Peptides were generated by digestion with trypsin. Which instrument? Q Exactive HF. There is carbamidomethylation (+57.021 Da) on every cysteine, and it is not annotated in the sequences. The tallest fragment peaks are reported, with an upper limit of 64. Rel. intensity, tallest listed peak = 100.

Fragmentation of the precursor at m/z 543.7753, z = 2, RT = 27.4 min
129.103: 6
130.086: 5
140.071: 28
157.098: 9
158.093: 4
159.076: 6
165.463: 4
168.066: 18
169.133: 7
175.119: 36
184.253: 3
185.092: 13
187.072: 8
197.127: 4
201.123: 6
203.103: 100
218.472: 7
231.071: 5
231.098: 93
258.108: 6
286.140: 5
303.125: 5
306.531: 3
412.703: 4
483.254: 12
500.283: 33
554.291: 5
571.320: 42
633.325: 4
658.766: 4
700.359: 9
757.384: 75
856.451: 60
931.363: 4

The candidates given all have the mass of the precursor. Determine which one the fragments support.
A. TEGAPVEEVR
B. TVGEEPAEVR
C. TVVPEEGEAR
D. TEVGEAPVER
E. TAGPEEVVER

D fits best. The counts of b and y ions that match are 3 for A, 4 for B, 2 for C, 7 for D and 1 for E.

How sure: high, 99%
What each peak is:
ion	m/z
internal VG-CO	129.103
internal VG	157.098
y1-NH3	158.093
internal GE-CO	159.076
internal PV-CO	169.133
y1	175.119
internal GE	187.072
internal PV	197.127
a2	203.103
b2	231.098
internal GEA	258.108
internal EVG	286.140
y4-NH3	483.254
y4	500.283
y5-NH3	554.291
y5	571.320
y6	700.359
y7	757.384
y8	856.451